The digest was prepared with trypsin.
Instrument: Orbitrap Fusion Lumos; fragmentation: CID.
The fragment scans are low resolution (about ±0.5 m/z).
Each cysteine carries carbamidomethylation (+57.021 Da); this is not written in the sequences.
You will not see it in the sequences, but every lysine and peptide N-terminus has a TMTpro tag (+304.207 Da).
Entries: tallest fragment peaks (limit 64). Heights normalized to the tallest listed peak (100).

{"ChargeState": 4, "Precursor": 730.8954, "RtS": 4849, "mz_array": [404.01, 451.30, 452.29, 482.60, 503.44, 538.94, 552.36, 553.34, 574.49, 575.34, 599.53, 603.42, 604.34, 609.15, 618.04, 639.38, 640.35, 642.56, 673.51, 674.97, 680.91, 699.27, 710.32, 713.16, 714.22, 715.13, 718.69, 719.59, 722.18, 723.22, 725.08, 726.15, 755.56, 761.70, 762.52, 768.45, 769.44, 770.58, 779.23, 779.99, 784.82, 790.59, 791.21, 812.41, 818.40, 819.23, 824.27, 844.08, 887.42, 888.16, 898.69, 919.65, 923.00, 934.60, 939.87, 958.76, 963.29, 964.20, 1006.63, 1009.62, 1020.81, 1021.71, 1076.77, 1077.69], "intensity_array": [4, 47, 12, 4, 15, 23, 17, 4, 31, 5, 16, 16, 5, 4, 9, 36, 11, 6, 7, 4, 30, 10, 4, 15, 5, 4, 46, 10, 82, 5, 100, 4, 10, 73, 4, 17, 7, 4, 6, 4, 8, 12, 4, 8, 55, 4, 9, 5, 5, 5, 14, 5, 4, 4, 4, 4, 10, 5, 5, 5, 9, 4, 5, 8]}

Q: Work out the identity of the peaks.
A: 451.30 is y(1) +K; 552.36 is y(2) +T; 639.38 is y(3) +S; 768.45 is y(4) +E; 844.08 is y(9)++; 887.42 is y(10)++ +S; 923.00 is y(11)++ +A; 958.76 is y(12)++ +A; 934.60 is b(6); 503.44 is b(7)++ +A; 538.94 is b(8)++ +A; 574.49 is b(9)++ +A; 618.04 is b(10)++ +S; 898.69 is b(12)++ +EK; 963.29 is b(13)++ +E; 1020.81 is b(14)++ +D; 452.29 is y(1) isotope; 553.34 is y(2) isotope; 640.35 is y(3) isotope; 769.44 is y(4) isotope

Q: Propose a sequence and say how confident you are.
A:
#1 GVEESQAAASEKEDLESTK 0.99

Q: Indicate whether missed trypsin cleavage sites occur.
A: 1, C-terminal to K12.

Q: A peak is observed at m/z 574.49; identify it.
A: m/z 574.49: b(9)++, the first 9 residues (GVEESQAAA), charge 2+.

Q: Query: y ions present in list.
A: y1, y2, y3, y4, y9, y10, y11 and y12.